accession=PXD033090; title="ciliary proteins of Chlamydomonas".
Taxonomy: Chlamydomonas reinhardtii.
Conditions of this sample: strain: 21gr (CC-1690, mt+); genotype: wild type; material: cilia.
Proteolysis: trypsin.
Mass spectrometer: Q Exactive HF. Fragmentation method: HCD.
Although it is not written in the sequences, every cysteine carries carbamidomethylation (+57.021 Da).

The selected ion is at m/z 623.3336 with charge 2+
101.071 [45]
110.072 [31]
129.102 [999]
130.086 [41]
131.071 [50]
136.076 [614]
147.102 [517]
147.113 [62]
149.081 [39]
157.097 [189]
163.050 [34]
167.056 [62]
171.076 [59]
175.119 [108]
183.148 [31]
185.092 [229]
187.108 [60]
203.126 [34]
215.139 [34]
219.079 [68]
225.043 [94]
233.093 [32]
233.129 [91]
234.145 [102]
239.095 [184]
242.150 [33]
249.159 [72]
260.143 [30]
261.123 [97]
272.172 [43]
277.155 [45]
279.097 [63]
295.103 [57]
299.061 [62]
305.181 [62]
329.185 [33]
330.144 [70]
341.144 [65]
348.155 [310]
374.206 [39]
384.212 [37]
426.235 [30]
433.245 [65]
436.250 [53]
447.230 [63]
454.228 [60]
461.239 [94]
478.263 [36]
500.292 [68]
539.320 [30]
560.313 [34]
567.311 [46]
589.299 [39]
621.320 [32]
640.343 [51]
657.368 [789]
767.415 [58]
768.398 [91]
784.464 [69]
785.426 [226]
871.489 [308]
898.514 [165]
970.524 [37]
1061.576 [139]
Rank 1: SPYLQPLSGQR, probability 99%
Chemical formula: C55H88N16O17
Calculated mass: 1244.6513 Da
Matched intensity: 51%
Cleavages seen: 7 of 10
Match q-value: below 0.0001
Protein match: Uncharacterized protein (CHLRE_12g484900v5, A0A2K3D1R4)
Protein positions: 215-225
Protein's organism: Chlamydomonas reinhardtii
Order not shown by the fragments: S1-P2, S8-Q10
Matched peaks: 101.071 -> immonium Q | 136.076 -> immonium Y | 157.097 -> a2 | 175.119 -> y1 | 185.092 -> b2 | 233.129 -> PY-CO internal | 242.150 -> LQ internal | 249.159 -> YL-CO internal | 261.123 -> PY internal | 277.155 -> YL internal | 329.185 -> y6++ | 330.144 -> b3-H2O | 348.155 -> b3 | 374.206 -> PYL internal | 384.212 -> y7-H2O++ | 426.235 -> QPLS internal | 433.245 -> a4 | 447.230 -> y4 | 461.239 -> b4 | 560.313 -> y5 | 589.299 -> b5 | 640.343 -> y6-NH3 | 657.368 -> y6 | 767.415 -> y7-H2O | 768.398 -> y7-NH3 | 785.426 -> y7 | 898.514 -> y8 | 1061.576 -> y9